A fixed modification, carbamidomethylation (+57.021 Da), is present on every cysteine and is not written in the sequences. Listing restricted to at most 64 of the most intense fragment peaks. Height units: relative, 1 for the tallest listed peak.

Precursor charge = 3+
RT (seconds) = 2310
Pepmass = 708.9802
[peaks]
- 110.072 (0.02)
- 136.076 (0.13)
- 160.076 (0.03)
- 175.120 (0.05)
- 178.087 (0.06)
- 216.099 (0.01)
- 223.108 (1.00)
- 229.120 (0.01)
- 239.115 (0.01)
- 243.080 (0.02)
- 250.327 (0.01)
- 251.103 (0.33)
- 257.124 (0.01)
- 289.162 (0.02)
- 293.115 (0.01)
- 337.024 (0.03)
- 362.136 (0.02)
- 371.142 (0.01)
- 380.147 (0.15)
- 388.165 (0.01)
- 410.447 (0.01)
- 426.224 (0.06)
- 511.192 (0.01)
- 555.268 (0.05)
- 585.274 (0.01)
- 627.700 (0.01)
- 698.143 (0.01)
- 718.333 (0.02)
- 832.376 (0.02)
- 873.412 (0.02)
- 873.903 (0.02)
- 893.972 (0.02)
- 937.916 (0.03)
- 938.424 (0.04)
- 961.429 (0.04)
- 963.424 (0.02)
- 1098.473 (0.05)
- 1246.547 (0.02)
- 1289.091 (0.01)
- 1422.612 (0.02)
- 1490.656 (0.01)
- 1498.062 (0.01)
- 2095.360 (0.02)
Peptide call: SYEMQQLFHENYEHNR
ID confidence: high
PTMs: none
Calculated mass: 2123.9119 Da
Share of listed intensity explained: 84%
Bond coverage: 11 of 15
Organism: Homo sapiens
Stretches of unproven order: S1-Y2, Q5-F8
What each peak is: [(110.072, "Imm-H"), (136.076, "Imm-Y"), (175.120, "y1"), (223.108, "a2"), (251.103, "b2"), (257.124, "internal QQ"), (289.162, "y2"), (293.115, "internal YE"), (362.136, "b3-H2O"), (380.147, "b3"), (388.165, "internal MQQ"), (426.224, "y3"), (511.192, "b4"), (555.268, "y4"), (718.333, "y5"), (832.376, "y6"), (873.412, "y13++"), (937.916, "y14++"), (938.424, "y14++ 13C"), (961.429, "y7"), (1098.473, "y8")]

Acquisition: The sample under study is from Homo sapiens. The peptide ions were fragmented by HCD.